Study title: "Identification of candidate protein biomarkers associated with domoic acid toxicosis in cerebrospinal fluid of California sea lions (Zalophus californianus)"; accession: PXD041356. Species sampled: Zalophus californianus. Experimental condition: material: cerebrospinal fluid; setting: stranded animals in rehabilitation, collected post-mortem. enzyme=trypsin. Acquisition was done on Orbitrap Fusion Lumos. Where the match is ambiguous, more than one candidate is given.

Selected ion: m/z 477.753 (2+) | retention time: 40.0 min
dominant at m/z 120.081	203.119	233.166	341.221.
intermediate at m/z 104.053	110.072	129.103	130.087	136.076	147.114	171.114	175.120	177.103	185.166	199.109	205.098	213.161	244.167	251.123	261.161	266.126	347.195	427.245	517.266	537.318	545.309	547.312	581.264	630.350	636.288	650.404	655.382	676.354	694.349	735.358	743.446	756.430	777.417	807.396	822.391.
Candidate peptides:
#1 LFITEGM[+15.9949]K (prob. 0.90)
Modified residues: oxidation on M7 | Chemical formula: C43H71N9O13S | Explained intensity: 41% | Bonds covered: 3 of 7 | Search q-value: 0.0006 | Source protein: Alpha-1-antitrypsin (LOC113909083, A0A6P9FKJ0) | Protein positions: 145-152 | Taxon: Zalophus californianus | Neutral mass: 953.491 Da | Residues whose order the peaks leave open: L1-F2, T4-M7
Assigned peaks:
immonium F	120.081
a(2)	233.166
y(6)-CH4SO	630.350
y(1)-H2O	129.103
y(1)	147.114
y(6)	694.349
b(2)	261.161
y(5)	581.264
y(1)-NH3	130.087
immonium M	104.053
y(7)-CH4SO	777.417